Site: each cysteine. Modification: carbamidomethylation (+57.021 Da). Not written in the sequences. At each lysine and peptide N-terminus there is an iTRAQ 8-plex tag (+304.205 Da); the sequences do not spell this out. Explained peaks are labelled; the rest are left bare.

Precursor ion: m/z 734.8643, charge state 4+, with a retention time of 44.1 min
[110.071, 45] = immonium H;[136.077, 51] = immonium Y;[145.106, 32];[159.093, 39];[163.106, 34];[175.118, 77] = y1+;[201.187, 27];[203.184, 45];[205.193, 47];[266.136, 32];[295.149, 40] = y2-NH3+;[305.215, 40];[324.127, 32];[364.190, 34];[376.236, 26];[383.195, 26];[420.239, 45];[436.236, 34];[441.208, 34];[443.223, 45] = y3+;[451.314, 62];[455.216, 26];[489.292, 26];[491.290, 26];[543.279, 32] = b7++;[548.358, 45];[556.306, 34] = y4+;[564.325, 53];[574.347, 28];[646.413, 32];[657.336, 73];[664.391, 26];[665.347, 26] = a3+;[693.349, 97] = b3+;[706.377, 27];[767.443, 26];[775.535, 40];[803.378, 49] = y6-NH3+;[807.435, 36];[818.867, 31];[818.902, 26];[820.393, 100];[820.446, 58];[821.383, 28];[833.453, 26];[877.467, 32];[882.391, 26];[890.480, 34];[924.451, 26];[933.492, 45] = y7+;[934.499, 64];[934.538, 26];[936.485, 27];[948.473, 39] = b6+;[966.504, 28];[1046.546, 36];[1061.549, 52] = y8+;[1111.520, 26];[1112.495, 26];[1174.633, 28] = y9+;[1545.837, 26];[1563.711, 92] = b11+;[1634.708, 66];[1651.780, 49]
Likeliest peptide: MQEPSAHTFDDAQLQIYTLMHR
How sure: 0.90
Formula: C121[13C]7H198N35[15N]O39S2
Precursor error: +0.6 ppm
Backbone bonds with an ion: 10 of 21
From protein: RGS domain-containing protein (EGR2, A0ABI7WRT8)
Order not shown by the fragments: M1-E3, P4-A6, T8-D11, A12-Q13, I16-T18, M20-H21

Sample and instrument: Source species: Felis catus. Experimental condition: time: 7 days post-infection. Cleaved with trypsin. What were the spectra measured on? TripleTOF 5600.